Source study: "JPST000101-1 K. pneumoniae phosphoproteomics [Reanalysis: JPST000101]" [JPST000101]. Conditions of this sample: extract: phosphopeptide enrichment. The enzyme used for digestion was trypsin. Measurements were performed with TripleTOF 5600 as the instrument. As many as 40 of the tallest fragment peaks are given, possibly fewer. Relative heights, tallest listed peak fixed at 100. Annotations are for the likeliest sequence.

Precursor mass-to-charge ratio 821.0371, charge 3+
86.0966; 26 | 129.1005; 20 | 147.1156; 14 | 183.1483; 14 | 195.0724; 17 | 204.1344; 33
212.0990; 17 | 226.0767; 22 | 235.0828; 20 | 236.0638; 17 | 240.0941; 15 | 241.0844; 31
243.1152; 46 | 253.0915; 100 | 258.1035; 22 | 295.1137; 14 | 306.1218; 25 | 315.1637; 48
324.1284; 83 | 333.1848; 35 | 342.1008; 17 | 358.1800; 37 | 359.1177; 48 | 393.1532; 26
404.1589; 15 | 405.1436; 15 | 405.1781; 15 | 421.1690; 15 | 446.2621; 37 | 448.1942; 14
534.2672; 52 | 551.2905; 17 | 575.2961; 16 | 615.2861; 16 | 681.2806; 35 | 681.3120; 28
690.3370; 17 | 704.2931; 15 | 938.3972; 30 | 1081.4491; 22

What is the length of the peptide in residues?
Residues: 22.

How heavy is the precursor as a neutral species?
Applying (m/z − 1.00728) × 3 yields 2460.089 Da.

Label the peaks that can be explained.
147.1156: y1 +K
204.1344: y2 +G
446.2621: y4 +IE
575.2961: y5 +E
690.3370: y6 +D
253.0915: b2 +DH
324.1284: b3 +A
534.2672: b5 +PL
681.3120: b6 +M(ox)
405.1781: b7++ +Q
938.3972: b8 +E
315.1637: y3-H2O
235.0828: b2-H2O
306.1218: b3-H2O
358.1800: internal-PLM(ox)
359.1177: internal-NDE
405.1436: internal-M(ox)QE
86.0966: imm(L/I)

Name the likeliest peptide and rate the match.
DHAPLM(ox)QEINQSGGYNDEIEGK 99%

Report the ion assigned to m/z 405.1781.
Ion: b7++. m/z: 405.1781. Corresponds to the first 7 residues (DHAPLMQ), charge 2+.

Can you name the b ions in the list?
b2, b3, b5, b6, b7 and b8.

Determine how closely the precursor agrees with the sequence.
Using the theoretical m/z of 821.0361, one obtains an error of +1.3 ppm.

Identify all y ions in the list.
y1, y2, y4, y5 and y6.